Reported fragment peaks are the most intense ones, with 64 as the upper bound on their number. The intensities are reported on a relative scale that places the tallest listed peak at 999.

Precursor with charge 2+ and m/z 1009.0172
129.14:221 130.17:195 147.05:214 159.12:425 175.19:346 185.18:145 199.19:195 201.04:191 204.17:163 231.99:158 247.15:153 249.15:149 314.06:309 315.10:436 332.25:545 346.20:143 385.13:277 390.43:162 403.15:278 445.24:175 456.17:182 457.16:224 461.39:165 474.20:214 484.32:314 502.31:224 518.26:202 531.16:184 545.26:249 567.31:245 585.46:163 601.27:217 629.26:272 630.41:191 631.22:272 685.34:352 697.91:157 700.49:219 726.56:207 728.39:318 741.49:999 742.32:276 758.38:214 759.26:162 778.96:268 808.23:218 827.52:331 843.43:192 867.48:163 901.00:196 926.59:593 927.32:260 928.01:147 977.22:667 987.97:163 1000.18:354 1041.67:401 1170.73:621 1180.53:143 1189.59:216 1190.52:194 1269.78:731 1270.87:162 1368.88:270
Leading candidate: ESDAVM[Oxidation]VVEDGKPVGVLTR, very high
Modifications: oxidation on M6 | Formula: C85H145N23O31S | Source protein: Cystathionine beta-synthase (MSMEG_5270, A0R2X8) | Position in protein: 431-449 | Organism: Mycolicibacterium smegmatis | Residues the ladder does not order: E1-S2, G11-K12, P13-V14, G15-T18
Assigned peaks:
- 741.49: y_7
- 1269.78: y_12
- 1170.73: y_11
- 926.59: y_9
- 332.25: b_3
- 1041.67: y_10
- 1000.18: precursor-H2O++
- 685.34: y_13++
- 175.19: y_1
- 484.32: b_5-H2O
- 314.06: b_3-H2O
- 403.15: b_4
- 385.13: b_4-H2O
- 742.32: y_7 iso1
- 631.22: b_6-H2O
- 1368.88: y_13
- 545.26: y_5
- 502.31: b_5
- 808.23: y_15++
- 474.20: a_5
- 758.38: y_14++
- 901.00: y_17++
- 199.19: b_2-H2O
- 843.43: y_16++
- 1270.87: y_12 iso1

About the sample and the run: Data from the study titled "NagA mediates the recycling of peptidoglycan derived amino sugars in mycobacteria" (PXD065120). The sample was obtained from Mycolicibacterium smegmatis. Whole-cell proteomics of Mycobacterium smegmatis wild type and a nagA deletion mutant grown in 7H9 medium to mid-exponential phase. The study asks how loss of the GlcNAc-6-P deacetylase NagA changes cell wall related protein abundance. Sample conditions: material: whole cells; medium: Middlebrook 7H9; time: mid-exponential phase (OD600 0.8); genotype: nagA deletion mutant. Digest: trypsin. The spectra were recorded on Orbitrap Fusion. Fragment m/z values are accurate only to about 0.5.